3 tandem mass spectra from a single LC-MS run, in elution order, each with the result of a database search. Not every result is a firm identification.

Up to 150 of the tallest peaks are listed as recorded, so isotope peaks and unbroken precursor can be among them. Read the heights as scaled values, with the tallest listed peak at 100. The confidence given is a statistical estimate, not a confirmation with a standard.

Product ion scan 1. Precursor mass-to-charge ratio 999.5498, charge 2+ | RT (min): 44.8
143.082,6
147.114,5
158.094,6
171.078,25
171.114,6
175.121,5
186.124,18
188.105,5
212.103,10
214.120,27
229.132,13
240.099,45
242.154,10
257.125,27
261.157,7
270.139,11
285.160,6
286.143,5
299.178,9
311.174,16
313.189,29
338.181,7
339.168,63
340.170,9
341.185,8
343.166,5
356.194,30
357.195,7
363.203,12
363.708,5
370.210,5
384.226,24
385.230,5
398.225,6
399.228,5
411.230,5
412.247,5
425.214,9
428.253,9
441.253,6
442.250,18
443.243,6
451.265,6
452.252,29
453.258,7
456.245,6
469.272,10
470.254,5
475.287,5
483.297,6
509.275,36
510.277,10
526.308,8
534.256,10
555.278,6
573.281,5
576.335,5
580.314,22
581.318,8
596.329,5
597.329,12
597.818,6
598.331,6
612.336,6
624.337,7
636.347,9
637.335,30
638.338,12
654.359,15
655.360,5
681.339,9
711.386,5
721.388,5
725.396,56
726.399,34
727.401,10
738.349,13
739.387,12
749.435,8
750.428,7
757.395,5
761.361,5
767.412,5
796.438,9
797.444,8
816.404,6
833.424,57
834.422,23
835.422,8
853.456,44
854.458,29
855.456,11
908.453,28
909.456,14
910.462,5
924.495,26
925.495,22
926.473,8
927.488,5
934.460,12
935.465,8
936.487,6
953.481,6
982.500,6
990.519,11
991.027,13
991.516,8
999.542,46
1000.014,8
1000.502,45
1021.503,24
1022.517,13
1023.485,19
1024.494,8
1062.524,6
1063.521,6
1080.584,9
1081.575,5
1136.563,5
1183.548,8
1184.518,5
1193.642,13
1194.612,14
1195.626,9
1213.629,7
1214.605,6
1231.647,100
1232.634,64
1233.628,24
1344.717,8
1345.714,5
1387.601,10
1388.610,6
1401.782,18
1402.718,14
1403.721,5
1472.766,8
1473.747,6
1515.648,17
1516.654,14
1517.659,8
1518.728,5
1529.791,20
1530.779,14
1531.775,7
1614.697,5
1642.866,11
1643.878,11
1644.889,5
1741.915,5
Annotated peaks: -
Matches: no confident match

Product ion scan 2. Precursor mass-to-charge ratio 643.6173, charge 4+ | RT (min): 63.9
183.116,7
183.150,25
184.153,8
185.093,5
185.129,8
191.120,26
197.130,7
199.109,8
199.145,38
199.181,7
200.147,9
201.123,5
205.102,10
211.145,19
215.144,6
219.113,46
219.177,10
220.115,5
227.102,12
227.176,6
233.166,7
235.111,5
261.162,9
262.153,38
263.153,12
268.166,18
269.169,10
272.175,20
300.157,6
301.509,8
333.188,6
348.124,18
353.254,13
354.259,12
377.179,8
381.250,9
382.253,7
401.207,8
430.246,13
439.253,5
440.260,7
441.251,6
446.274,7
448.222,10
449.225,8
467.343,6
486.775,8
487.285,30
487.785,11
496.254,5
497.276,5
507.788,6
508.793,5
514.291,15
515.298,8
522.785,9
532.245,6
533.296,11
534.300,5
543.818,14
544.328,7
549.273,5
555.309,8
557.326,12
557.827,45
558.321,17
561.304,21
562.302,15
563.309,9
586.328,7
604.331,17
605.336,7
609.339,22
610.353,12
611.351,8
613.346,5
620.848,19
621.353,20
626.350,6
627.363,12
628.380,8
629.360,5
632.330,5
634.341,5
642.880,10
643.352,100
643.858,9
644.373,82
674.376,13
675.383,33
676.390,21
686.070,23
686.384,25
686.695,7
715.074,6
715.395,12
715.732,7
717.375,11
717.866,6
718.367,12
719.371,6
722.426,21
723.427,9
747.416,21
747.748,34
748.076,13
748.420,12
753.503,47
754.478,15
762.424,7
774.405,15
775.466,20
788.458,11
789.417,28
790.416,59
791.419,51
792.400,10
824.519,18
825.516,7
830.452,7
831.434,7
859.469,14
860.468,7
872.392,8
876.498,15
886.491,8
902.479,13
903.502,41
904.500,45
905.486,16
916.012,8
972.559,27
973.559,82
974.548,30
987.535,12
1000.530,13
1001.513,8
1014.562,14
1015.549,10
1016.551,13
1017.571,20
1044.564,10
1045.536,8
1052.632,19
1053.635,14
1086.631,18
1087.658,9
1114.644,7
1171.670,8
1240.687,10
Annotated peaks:
333.188 → y3 +SAR
446.274 → y4 +L
609.339 → y5 +Y
722.426 → y6 +I
859.469 → y7 +H
430.246 → y7²⁺
987.535 → y8 +Q
1044.564 → y9 +G
522.785 → y9²⁺
1240.687 → y11 +PV
620.848 → y11²⁺
916.012 → y16²⁺
715.074 → y19³⁺ +SPQ
747.416 → y20³⁺ +P
219.113 → b2 +FA
613.346 → b6
191.120 → a2
220.115 → b2 M+1
621.353 → y11²⁺ M+1
723.427 → y6 M+1
747.748 → y20³⁺ M+1
748.076 → y20³⁺ M+2
860.468 → y7 M+1
Matches:
  FALPSPQH[Carbamidomethyl]ILGLPVGQHIYLSAR, probability 35%

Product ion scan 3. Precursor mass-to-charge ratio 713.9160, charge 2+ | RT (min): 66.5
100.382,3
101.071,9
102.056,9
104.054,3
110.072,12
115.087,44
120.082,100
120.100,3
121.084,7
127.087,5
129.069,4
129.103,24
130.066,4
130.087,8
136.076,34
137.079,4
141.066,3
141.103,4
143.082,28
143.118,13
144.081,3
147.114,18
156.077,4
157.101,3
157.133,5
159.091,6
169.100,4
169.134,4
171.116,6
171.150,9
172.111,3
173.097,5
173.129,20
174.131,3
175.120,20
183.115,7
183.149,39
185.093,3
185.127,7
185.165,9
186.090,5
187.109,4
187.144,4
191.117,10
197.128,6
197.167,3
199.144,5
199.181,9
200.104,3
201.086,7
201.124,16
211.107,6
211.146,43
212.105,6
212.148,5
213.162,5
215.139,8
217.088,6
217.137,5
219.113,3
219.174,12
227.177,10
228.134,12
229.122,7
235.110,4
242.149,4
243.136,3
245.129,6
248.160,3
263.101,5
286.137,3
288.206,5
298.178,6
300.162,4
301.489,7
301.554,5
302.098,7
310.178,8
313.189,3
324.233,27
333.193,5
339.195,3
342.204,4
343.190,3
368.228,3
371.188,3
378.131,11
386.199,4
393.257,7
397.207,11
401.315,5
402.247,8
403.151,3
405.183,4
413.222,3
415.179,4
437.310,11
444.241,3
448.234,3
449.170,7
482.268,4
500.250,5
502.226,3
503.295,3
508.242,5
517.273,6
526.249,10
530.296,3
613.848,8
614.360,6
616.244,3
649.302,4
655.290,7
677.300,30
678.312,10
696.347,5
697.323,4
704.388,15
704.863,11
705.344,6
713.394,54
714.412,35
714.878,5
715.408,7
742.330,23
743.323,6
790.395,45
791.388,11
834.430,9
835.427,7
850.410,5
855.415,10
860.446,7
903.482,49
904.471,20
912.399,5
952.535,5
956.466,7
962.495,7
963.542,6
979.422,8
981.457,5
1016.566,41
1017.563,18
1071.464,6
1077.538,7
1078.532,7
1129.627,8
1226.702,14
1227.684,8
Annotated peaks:
175.120 → y1 +R
288.206 → y2 +L
402.247 → y3 +N
517.273 → y4 +D
677.300 → y5 +C[Carbamidomethyl]
790.395 → y6 +I
903.482 → y7 +L
1016.566 → y8 +L
1129.627 → y9 +L
1226.702 → y10 +P
613.848 → y10²⁺
201.124 → b2 +SL
298.178 → b3 +P
500.250 → y4-NH3
183.115 → b2-H2O
393.257 → b4-H2O
173.129 → a2
324.233 → internal LPL
174.131 → a2 M+1
1017.563 → y8 M+1
Matches:
  SLPLLLIC[Carbamidomethyl]DNLR, probability 99%

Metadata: Sample species: Homo sapiens. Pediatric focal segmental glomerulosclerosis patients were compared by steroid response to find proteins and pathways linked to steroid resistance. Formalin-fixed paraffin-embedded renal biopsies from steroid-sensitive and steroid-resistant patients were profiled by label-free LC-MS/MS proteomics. Protease used: trypsin. Instrument and fragmentation method: Q Exactive HF, HCD.